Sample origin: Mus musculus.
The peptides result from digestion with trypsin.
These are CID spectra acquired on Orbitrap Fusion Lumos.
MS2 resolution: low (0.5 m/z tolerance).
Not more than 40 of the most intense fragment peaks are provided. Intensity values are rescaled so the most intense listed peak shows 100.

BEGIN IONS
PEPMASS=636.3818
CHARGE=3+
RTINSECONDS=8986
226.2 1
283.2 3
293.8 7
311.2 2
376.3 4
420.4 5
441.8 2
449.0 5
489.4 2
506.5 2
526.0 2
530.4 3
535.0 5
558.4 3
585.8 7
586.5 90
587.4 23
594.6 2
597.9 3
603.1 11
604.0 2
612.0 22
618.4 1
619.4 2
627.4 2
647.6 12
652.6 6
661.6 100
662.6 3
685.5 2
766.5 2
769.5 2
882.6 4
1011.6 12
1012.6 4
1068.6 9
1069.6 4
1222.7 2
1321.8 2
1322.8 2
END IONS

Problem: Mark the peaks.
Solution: [(376.3, "y1 +K(+229.16)"), (489.4, "y2 +I"), (586.5, "y3 +P"), (293.8, "y3(2+)"), (685.5, "y4 +V"), (420.4, "y6(2+) +PG"), (449.0, "y7(2+) +G"), (558.4, "b3 +(+229.16)-VQT"), (769.5, "b5 +PN"), (882.6, "b6 +L"), (1011.6, "b7 +E"), (506.5, "b7(2+)"), (1068.6, "b8 +G"), (535.0, "b8(2+)"), (1222.7, "b10 +PG"), (612.0, "b10(2+)"), (1321.8, "b11 +V"), (661.6, "b11(2+)"), (603.1, "b10-H2O(2+)"), (652.6, "b11-H2O(2+)"), (530.4, "a3"), (587.4, "y3 iso1"), (1012.6, "b7 iso1"), (1069.6, "b8 iso1"), (1322.8, "b11 iso1")]

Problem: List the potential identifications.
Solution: (+229.16)-VQTPNLEGPGVPIK(+229.16)
Confidence: 99%

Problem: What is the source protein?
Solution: Collagen alpha-1(XII) chain (Col12a1, Q60847), residues 2276 to 2289.